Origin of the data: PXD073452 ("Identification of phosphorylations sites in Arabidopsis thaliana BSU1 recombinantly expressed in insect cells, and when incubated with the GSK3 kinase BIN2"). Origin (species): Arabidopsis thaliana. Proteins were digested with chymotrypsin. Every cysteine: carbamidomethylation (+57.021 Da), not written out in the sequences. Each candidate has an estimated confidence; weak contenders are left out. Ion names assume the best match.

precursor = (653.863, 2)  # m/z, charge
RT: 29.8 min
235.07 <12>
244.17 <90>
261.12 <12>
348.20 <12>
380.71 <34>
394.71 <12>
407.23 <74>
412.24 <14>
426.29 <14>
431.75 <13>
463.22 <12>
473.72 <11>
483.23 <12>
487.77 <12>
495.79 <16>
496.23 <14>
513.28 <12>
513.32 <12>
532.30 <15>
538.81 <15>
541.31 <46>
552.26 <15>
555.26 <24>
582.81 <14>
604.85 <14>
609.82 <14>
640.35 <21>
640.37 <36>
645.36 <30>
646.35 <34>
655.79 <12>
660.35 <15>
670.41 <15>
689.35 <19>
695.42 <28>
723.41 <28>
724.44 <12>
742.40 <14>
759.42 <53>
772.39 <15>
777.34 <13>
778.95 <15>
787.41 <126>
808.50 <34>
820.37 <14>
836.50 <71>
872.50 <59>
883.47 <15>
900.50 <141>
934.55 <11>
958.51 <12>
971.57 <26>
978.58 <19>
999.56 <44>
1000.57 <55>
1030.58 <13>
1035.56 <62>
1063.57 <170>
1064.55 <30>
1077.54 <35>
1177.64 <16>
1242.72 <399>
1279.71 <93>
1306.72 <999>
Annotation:
y2: 244.17
y3: 407.23
b4: 426.29
b5: 541.31
b7: 787.41
b8: 900.50
b9: 1063.57
y9-NH3: 1077.54
b8-CH4SO: 836.50
b8-NH3: 883.47
b9-CH4SO: 999.56
a7: 759.42
precursor-NH3++: 645.36
precursor: 1306.72
b9-CH4SO M+1: 1000.57
Leading candidate: VIGRDM[Oxidation]VIYPK (firm, 99%)
Modifications: oxidation on M6; Elemental formula: C59H99N15O16S; Calculated monoisotopic mass: 1305.7115 Da; Bonds covered: 5 of 10; Residues the ladder does not order: V1-R4, M6-V7, P10-K11